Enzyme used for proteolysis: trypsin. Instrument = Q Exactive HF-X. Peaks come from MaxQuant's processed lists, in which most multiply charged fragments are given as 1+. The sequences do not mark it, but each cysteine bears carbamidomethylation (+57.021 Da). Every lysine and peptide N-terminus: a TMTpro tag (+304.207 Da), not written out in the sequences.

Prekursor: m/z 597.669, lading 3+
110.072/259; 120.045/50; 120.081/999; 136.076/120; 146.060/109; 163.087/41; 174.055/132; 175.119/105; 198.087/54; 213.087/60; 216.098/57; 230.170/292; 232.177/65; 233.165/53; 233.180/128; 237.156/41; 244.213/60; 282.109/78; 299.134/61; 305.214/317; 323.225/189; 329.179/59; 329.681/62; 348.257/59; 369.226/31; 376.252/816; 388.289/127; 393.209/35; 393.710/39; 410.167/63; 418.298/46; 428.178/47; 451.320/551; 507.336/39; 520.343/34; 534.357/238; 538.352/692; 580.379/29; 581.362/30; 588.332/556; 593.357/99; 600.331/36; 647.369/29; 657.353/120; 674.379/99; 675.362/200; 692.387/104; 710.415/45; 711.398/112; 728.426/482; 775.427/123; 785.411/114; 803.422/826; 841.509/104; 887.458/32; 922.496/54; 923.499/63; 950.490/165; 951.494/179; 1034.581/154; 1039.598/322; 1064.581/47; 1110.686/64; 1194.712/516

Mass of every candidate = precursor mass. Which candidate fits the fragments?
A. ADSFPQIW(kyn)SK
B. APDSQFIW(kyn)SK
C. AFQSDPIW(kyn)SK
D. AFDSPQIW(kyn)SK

Candidate B. The b and y ions that match come to 6 for A, 9 for B, 6 for C and 6 for D.

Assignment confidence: 90%
Peaks accounted for: Imm-F = 120.081 | int SQ-H2O = 198.087 | int PD = 213.087 | int SQ = 216.098 | tag ion = 305.214 | a1 = 348.257 | b1 = 376.252 | int PDSQ = 428.178 | y1 = 451.320 | y2-H2O = 520.343 | y2 = 538.352 | b3 = 588.332 | a4 = 647.369 | b4-H2O = 657.353 | b4 = 675.362 | y3-H2O = 710.415 | y3-NH3 = 711.398 | y3 = 728.426 | a5 = 775.427 | b5-H2O = 785.411 | b5 = 803.422 | y4 = 841.509 | a6 = 922.496 | a6 isotope = 923.499 | b6 = 950.490 | b6 isotope = 951.494